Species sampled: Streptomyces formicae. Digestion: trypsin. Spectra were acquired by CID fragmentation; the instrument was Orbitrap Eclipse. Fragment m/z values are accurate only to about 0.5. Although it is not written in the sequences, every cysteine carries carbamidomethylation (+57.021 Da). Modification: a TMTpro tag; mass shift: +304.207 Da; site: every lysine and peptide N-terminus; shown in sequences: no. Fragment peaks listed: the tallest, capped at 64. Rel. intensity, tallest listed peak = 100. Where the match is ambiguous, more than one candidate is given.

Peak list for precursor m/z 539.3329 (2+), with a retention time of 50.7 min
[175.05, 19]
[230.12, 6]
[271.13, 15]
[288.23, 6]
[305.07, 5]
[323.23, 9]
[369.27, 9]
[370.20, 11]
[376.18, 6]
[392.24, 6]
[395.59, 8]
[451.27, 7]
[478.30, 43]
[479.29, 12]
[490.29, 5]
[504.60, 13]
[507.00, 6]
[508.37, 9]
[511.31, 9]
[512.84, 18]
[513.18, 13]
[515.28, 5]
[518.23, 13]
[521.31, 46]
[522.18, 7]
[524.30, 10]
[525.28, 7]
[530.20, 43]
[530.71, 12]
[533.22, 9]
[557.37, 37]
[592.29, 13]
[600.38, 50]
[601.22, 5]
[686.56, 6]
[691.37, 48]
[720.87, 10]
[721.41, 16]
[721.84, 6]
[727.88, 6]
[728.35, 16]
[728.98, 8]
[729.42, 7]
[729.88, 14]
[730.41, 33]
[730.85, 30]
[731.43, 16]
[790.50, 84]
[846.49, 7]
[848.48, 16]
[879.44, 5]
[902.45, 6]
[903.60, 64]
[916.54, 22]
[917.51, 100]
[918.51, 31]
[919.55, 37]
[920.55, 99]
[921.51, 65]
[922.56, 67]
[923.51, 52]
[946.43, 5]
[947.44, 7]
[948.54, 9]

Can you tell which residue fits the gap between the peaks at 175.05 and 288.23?
Measured gap 113.18 versus residue mass 113.08: a match to leucine or isoleucine (L/I).

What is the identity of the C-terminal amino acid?
Arginine, R.

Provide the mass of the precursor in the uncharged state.
1076.651 Da, from (m/z − 1.00728) × 2.

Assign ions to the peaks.
175.05 is y1 +R, 288.23 is y2 +I, 557.37 is y5 +AVV, 686.56 is y6 +E, 392.24 is b1 +S, 521.31 is b2 +E, 592.29 is b3 +A, 691.37 is b4 +V, 790.50 is b5 +V, 903.60 is b6 +I, 271.13 is y2-NH3, 369.27 is y3-H2O, 370.20 is y3-NH3, 530.20 is p-H2O++, 522.18 is b2 isotope

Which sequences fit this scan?
SEAVVIR
Match confidence: 0.99